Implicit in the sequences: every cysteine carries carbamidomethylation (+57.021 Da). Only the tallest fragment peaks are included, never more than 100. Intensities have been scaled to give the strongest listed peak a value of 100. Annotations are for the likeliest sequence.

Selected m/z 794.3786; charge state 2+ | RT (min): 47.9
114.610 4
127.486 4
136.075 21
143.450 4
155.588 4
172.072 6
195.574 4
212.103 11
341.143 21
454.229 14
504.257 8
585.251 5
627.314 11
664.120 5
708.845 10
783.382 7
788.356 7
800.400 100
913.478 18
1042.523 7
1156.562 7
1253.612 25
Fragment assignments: y4 504.257, y7 800.400, y8 913.478, y9 1042.523, y10 1156.562, y11 1253.612, y11++ 627.314, y12++ 708.845, b2 172.072, b7 788.356, y7-NH3 783.382, int. PN 212.103, int. PNE 341.143, int. PNEL 454.229, imm Y 136.075
Matches:
1. GNYPNELPAQSQNR: confident
Mods: none; Elemental formula: C66H102N22O24; Share of listed intensity explained: 90%; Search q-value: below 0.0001; From protein: Short chain dehydrogenase (BATR1942_20815, A0ABN3ZJG4); Position in protein: 2-15; Protein's organism: Bacillus atrophaeus; Neutral mass: 1586.743 Da

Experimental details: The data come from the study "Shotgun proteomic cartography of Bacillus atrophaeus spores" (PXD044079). Organism of origin: Bacillus atrophaeus ATCC 9372. Recorded for this sample: strain: ATCC 9372; material: spores; extract: SDS-PAGE single band, trypsin digest. Protease used: trypsin. Instrument = Q Exactive HF.